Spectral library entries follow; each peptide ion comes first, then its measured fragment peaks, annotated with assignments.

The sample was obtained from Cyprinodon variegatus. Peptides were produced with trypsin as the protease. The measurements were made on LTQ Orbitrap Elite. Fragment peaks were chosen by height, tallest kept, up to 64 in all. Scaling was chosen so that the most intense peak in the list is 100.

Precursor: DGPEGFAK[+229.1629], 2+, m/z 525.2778
102.06 2 E immonium
110.07 11
120.08 13 F immonium
133.04 3
145.06 3 a2
153.07 5
155.05 2 b2-H2O
155.08 16 internal GP
171.08 11
173.06 4 b2
173.15 3
175.12 4
175.16 3
177.10 4
187.07 3 internal EG
188.16 2
198.09 10
199.07 4
199.11 37 internal PE-CO
207.08 4
216.10 3
224.10 21
227.10 30 internal PE
230.17 52 whole tag
248.18 2
250.08 5
252.10 9 b3-H2O
255.25 47
255.26 100
257.25 10
261.27 14
266.11 5 internal GPE-H2O
270.11 12 b3
273.13 3
274.10 2
284.12 23 internal GPE
290.11 2
294.11 2
326.15 2
329.24 3
330.27 3
341.09 2
365.11 4
376.28 71 y1
392.16 3
399.15 2 b4
403.20 3
429.09 8
429.30 2 y2-H2O
445.74 12
447.31 87 y2
458.28 5
477.22 3
549.20 4
573.31 19
581.27 6
594.38 37 y3
616.35 2
644.35 14
651.40 86 y4
691.40 6
718.33 4
762.43 23 y5-H2O
780.45 41 y5
Assignment confidence: confident, 99%

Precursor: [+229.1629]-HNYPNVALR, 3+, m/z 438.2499
110.07 13 H immonium
115.09 4
116.07 3
136.08 68 Y immonium
158.09 6 y1-NH3
167.08 4
173.15 8
175.12 26 y1
184.11 5 internal PN-CO
185.13 3 internal AL
186.15 5
212.10 25 internal PN
214.12 8 internal NV
230.17 47 whole tag
233.09 3
240.66 3
248.18 3
251.25 15
253.24 20
255.25 37
255.26 17
257.26 9
257.27 9
261.27 7
266.15 3
271.18 9 y2-NH3
273.21 4
285.16 6 internal NVA
288.20 5 y2
301.21 14
311.17 12 internal PNV
313.26 5
322.67 5 b3++
339.23 40 a1
342.21 5 y3-NH3
343.25 3
359.24 22 y3
367.23 97 b1
371.24 5
376.28 7
382.21 5 internal PNVA
410.27 6
429.09 8
444.30 17
444.59 3
445.63 86
445.79 71
453.28 26 a2
458.31 13 y4
468.29 5
480.27 3
480.31 4
481.27 100 b2
538.30 3
546.38 3
555.33 9 y5-NH3
572.35 32 y5
583.32 7
599.31 43
616.34 39 a3
644.34 10 b3
652.38 8 y6-NH3
669.40 41 y6
718.48 8
Assignment confidence: confident, 99%

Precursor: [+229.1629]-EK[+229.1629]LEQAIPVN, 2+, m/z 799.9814
133.06 3 y1
169.13 21 internal PV-CO
197.13 13 internal PV
230.17 11 whole tag
232.13 5 y2
251.25 11
253.24 14
255.25 23
255.26 13
257.26 11
257.27 4
259.27 7
265.16 1
312.16 2 y3-NH3
329.18 8 y3
331.22 2 a1
344.74 1
358.74 2
359.21 3 b1
376.27 1
401.28 3
415.28 2
429.09 3
479.30 2
529.33 1
543.33 4
557.35 2
564.85 1
570.84 1 b6-NH3++
578.85 2
688.48 2 a2
716.47 6 b2
803.48 2
820.50 1
829.55 4 b3
903.54 1
929.53 2
930.60 8 a4
931.54 4
957.59 2
958.60 36 b4
972.57 1
973.58 2
975.62 11
1000.57 2
1002.58 6
1058.66 43 a5
1085.65 2
1086.66 100 b5
1111.67 2
1129.70 39 a6
1157.69 58 b6
1242.78 10 a7
1270.77 7 b7
Assignment confidence: confident, 99%